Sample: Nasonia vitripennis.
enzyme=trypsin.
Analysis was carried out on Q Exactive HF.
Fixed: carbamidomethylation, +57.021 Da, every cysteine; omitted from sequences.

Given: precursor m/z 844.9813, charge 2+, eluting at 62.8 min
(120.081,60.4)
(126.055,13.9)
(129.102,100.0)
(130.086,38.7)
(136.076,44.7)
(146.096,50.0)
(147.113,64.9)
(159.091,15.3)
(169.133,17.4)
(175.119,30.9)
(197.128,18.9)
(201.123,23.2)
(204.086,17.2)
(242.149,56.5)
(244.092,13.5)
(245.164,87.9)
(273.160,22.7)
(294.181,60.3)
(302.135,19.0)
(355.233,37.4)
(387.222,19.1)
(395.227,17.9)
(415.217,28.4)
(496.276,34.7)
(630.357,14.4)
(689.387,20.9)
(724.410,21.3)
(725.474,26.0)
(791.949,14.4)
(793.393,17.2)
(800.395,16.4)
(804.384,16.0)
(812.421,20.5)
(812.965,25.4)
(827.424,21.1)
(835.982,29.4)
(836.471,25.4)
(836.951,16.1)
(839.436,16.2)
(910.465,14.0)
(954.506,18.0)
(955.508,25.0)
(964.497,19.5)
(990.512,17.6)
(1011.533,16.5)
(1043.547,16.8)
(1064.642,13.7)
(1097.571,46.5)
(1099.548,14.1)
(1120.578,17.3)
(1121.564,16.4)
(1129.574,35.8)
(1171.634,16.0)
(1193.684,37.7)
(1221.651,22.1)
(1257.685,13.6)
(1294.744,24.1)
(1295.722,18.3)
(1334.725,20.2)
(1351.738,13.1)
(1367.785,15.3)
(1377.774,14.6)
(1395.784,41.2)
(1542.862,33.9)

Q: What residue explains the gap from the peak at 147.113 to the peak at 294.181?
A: The separation is 147.068, consistent with phenylalanine (F) at residue mass 147.068.

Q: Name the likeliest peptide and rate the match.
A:
* GAILITRPELETTFK: 99%

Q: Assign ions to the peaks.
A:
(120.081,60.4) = immonium F
(126.055,13.9) = ?
(129.102,100.0) = y1-H2O
(130.086,38.7) = y1-NH3
(136.076,44.7) = ?
(146.096,50.0) = ?
(147.113,64.9) = y1
(159.091,15.3) = ?
(169.133,17.4) = ?
(175.119,30.9) = ?
(197.128,18.9) = ?
(201.123,23.2) = ?
(204.086,17.2) = ?
(242.149,56.5) = b3
(244.092,13.5) = ?
(245.164,87.9) = ?
(273.160,22.7) = ?
(294.181,60.3) = y2
(302.135,19.0) = ?
(355.233,37.4) = b4
(387.222,19.1) = ?
(395.227,17.9) = y3
(415.217,28.4) = ?
(496.276,34.7) = y4
(630.357,14.4) = ?
(689.387,20.9) = b13-H2O^2
(724.410,21.3) = y12^2
(725.474,26.0) = b7
(791.949,14.4) = ?
(793.393,17.2) = ?
(800.395,16.4) = ?
(804.384,16.0) = ?
(812.421,20.5) = ?
(812.965,25.4) = ?
(827.424,21.1) = ?
(835.982,29.4) = prec-H2O^2
(836.471,25.4) = prec-NH3^2
(836.951,16.1) = ?
(839.436,16.2) = ?
(910.465,14.0) = ?
(954.506,18.0) = ?
(955.508,25.0) = ?
(964.497,19.5) = y8
(990.512,17.6) = ?
(1011.533,16.5) = ?
(1043.547,16.8) = ?
(1064.642,13.7) = b10
(1097.571,46.5) = ?
(1099.548,14.1) = ?
(1120.578,17.3) = ?
(1121.564,16.4) = ?
(1129.574,35.8) = ?
(1171.634,16.0) = ?
(1193.684,37.7) = b11
(1221.651,22.1) = y10
(1257.685,13.6) = ?
(1294.744,24.1) = b12
(1295.722,18.3) = ?
(1334.725,20.2) = y11
(1351.738,13.1) = ?
(1367.785,15.3) = a13
(1377.774,14.6) = b13-H2O
(1395.784,41.2) = b13
(1542.862,33.9) = b14